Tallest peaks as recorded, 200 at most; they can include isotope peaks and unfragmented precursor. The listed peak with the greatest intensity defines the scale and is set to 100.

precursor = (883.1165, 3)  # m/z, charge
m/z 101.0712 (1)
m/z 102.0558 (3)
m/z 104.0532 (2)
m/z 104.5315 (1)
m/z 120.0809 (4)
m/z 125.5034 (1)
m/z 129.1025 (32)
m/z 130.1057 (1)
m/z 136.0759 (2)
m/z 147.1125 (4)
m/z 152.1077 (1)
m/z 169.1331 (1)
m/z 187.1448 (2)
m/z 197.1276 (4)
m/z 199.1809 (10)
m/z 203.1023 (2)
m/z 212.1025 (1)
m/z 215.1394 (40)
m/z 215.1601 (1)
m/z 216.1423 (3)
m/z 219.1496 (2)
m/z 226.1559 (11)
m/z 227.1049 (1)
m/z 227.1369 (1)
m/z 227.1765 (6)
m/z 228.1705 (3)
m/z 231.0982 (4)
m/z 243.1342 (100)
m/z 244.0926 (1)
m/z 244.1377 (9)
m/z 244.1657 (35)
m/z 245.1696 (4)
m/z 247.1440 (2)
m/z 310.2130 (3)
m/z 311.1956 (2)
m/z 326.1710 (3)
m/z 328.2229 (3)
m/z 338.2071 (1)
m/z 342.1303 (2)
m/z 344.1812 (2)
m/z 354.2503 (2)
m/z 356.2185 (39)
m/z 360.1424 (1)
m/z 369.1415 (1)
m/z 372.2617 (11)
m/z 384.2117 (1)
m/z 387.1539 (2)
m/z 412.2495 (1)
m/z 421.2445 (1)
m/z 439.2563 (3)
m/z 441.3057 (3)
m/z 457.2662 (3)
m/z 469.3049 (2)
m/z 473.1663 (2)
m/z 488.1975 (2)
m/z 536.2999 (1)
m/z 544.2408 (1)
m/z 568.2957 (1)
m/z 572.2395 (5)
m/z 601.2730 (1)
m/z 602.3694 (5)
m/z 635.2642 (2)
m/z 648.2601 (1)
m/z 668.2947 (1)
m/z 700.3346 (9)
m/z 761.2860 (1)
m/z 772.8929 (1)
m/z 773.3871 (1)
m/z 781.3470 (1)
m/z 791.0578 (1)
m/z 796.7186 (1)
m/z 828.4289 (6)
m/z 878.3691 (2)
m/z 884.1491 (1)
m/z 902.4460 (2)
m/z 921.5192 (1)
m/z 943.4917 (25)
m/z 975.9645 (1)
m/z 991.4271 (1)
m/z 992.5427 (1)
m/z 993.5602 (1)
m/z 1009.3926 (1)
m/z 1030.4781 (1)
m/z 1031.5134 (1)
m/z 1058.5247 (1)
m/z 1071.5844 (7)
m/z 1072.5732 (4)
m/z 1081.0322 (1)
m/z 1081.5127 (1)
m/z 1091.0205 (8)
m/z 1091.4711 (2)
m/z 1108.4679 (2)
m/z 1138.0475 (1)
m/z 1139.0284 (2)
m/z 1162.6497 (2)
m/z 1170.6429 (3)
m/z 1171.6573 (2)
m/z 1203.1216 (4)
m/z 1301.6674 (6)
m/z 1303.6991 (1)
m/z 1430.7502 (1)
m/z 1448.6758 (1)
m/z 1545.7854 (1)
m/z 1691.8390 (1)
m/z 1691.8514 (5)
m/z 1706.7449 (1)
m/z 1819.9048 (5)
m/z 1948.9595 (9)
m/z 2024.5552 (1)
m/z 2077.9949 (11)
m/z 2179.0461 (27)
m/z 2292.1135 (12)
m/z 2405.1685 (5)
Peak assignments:
- 147.1125: y1
- 244.1657: y2
- 372.2617: y3
- 602.3694: y5
- 943.4917: y8
- 1071.5844: y9
- 536.2999: y9(2+)
- 1170.6429: y10
- 1430.7502: y12
- 772.8929: y13(2+)
- 1691.8514: y14
- 1819.9048: y15
- 1948.9595: y16
- 2077.9949: y17
- 2179.0461: y18
- 2292.1135: y19
- 1203.1216: y20(2+)
- 243.1342: b2
- 356.2185: b3
- 469.3049: b4
- 828.4289: b7
- 129.1025: y1-18
- 226.1559: y2-18
- 227.1369: y2-17
- 354.2503: y3-18
- 1081.0322: y18-18(2+)
- 1081.5127: y18-17(2+)
- 1138.0475: y19-17(2+)
- 338.2071: b3-18
- 215.1394: a2
- 328.2229: a3
- 441.3057: a4
- 199.1809: int LL-28
- 203.1023: int TE-28
- 227.1049: int PE
- 227.1765: int LL
- 228.1705: int VK
- 231.0982: int TE
- 244.0926: int NE
- 326.1710: int LTE-18
- 342.1303: int PED
- 344.1812: int LTE
- 360.1424: int TEE
- 369.1415: int EEQ-18
- 387.1539: int EEQ
- 457.2662: int ELLT
- 488.1975: int TEEQ
- 572.2395: int PEDMV
- 700.3346: int PEDMVK
- 101.0712: imm(Q)
- 102.0558: imm(E)
- 104.0532: imm(M)
- 120.0809: imm(F)
- 130.1057: y1-18 isotope
- 216.1423: a2 isotope
- 244.1377: b2 isotope
- 245.1696: y2 isotope
Peptide: LELLTEEQFNEMVKPEDMVKPK (prob. 99%)
Formula: C117H191N27O38S2
Precursor neutral mass: 2646.328 Da

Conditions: Sample origin: Bacillus subtilis subsp. subtilis str. 168. Cleavage enzyme: trypsin. Spectra from Q Exactive.